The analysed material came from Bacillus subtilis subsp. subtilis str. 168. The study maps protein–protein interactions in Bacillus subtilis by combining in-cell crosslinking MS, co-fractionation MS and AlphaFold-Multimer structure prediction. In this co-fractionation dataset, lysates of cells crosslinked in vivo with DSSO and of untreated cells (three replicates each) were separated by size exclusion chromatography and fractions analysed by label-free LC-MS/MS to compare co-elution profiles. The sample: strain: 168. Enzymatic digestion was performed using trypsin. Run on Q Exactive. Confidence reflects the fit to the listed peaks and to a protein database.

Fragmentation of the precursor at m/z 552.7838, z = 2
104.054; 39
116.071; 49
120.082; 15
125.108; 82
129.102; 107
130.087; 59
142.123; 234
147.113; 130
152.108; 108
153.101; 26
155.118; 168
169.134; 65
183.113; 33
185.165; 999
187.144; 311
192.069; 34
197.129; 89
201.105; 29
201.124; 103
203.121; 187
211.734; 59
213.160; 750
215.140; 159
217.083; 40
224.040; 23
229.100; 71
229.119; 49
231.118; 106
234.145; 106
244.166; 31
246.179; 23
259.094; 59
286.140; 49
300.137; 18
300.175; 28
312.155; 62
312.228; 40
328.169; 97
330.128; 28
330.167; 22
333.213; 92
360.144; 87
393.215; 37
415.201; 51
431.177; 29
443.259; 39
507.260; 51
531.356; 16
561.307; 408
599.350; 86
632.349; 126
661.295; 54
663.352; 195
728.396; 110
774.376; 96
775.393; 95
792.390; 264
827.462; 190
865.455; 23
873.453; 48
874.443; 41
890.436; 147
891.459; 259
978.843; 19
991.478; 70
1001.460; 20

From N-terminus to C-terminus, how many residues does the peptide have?
It has 10 residues.

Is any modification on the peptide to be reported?
Yes. To be listed: methylation on E4.

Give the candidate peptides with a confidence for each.
1) LTDE(me)APMVSK: 0.90

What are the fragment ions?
{"561.307": "y5", "187.144": "a2", "215.140": "b2", "890.436": "y8", "147.113": "y1", "632.349": "y6", "129.102": "y1-18", "234.145": "y2", "328.169": "internal PMV", "775.393": "y7", "333.213": "y3", "197.129": "b2-18", "991.478": "y9", "312.155": "b3-18", "130.087": "y1-17", "415.201": "internal PMVS", "104.054": "imm(M)", "431.177": "internal TDE(me)A", "330.128": "internal DE(me)A", "330.167": "b3", "300.137": "internal APM"}

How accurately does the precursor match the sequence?
The computed m/z is 552.7839; the error is therefore -0.2 ppm.

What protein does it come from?
DEAD-box ATP-dependent RNA helicase CshA (cshA, P96614), residues 434 to 443.

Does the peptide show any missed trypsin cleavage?
Missed cleavages: none.

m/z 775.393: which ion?
m/z 775.393 is due to y7, that is, the last 7 residues (EAPMVSK), charge 1+.